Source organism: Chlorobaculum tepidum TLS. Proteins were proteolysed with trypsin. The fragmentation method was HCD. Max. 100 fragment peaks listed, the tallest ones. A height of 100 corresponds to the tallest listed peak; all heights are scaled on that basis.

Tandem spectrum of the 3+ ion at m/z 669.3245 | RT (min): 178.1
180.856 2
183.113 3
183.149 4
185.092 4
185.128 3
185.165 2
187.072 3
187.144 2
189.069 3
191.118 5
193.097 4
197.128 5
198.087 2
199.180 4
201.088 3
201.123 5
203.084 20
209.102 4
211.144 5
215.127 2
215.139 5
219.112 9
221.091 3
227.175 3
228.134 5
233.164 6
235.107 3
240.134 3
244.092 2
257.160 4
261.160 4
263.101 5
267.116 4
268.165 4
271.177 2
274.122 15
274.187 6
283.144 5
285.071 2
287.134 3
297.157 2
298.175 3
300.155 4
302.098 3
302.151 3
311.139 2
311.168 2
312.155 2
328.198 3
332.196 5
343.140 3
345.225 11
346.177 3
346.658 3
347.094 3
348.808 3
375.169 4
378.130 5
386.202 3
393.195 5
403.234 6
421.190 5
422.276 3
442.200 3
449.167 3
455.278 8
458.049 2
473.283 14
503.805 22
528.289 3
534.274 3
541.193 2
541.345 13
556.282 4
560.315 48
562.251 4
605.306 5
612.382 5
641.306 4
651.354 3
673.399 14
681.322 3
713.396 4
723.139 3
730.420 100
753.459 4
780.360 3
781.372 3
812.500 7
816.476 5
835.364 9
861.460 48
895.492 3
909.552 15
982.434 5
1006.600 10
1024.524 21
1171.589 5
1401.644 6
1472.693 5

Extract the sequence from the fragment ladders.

Charge 3+ and m/z 669.3245 put the neutral mass of the precursor at 2004.952 Da.

y series, read from the C-terminus, beginning at water plus a proton (19.018):
y2 274.187: +255.169 = possibly R + V
y3 345.225: +71.038 = A
y4 473.283: +128.058 = Q
y5 560.315: +87.032 = S
y6 673.399: +113.084 = L/I
y7 730.420: +57.021 = G
y8 861.460: +131.040 = M
y9 1024.524: +163.064 = Y
y10 1171.589: +147.065 = F
y12 1401.644: +230.055 = perhaps D + D
y13 1472.693: +71.049 = A
The whole peptide (MH+) lies 533.27 above the last y ion, matching residues not identified by this step

b series, read from the N-terminus, beginning at a proton (1.007):
b2 203.084: +202.077 = possibly A + M, or C + V, or D + S, or T + T
b3 274.122: +71.038 = A
b4 421.190: +147.068 = F
b5 534.274: +113.084 = L/I
b6 605.306: +71.032 = A
b8 835.364: +230.058 = perhaps D + D
b9 982.434: +147.070 = F

Partial sequence: [gap 202.077]AFLA[gap 230.058]FYMGLSQA[gap 255.169]. L = Leu or Ile.

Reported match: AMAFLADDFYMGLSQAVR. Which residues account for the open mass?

202.077: AM, 202.078 by calculation
230.058: DD, 230.054 by calculation
255.169: VR, 255.170 by calculation
Peptide mass: 2004.944 Da (calculated).

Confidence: confident, 99%
Ion assignments:
274.187 y2
345.225 y3
473.283 y4
560.315 y5
673.399 y6
730.420 y7
861.460 y8
1024.524 y9
1171.589 y10
1401.644 y12
1472.693 y13
203.084 b2
274.122 b3
421.190 b4
534.274 b5
605.306 b6
835.364 b8
982.434 b9
257.160 y2-NH3
328.198 y3-NH3
713.396 y7-NH3
393.195 a4
183.113 internal LS-H2O
185.128 internal LA
187.072 internal AD
189.069 internal MG
191.118 internal AF-CO
201.123 internal LS
219.112 internal AF
233.164 internal FL-CO
235.107 internal DF-CO
261.160 internal FL
263.101 internal DF
283.144 internal FY-CO
287.134 internal SQA
300.155 internal LAD
302.098 internal ADD
302.151 internal MGL
311.139 internal FY
332.196 internal AFL
378.130 internal DDF
386.202 internal GLSQ
403.234 internal AFLA
449.167 internal ADDF
541.193 internal DDFY